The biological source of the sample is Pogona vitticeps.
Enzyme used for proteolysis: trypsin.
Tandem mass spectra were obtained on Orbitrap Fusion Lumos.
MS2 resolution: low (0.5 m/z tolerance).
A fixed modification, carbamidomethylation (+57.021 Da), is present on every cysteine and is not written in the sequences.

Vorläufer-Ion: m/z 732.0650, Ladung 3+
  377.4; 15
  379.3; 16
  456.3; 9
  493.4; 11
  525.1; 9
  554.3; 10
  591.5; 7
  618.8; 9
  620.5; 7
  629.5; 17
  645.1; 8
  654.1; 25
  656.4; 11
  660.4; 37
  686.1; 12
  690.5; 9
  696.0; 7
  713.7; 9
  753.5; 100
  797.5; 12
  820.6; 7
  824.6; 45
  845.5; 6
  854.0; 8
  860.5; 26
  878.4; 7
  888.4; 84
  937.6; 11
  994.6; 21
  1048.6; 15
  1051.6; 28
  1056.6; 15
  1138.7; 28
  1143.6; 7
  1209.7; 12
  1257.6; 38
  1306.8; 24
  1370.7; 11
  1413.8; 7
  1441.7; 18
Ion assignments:
  377.4 y7++
  379.3 b7++
  456.3 y4
  493.4 b9++
  620.5 b13-H2O++
  629.5 b13++
  645.1 y14-H2O++
  654.1 y14++
  656.4 y6
  660.4 b6
  686.1 b14++
  753.5 y7
  820.6 b17++
  824.6 y8
  860.5 a8
  888.4 b8
  937.6 y9
  994.6 y10
  1051.6 y11
  1056.6 b10
  1138.7 y12
  1143.6 b11
  1209.7 y13
  1257.6 b13
  1306.8 y14
  1370.7 b14
  1413.8 a15
  1441.7 b15
Potential peptides:
#1 RFSTPAPMPASGGLAPTVLAPR (prob. 0.99)
Modified residues: none | Calculated monoisotopic mass: 2193.1728 Da | Precursor error: +0.1 ppm | Intensity explained: 86% | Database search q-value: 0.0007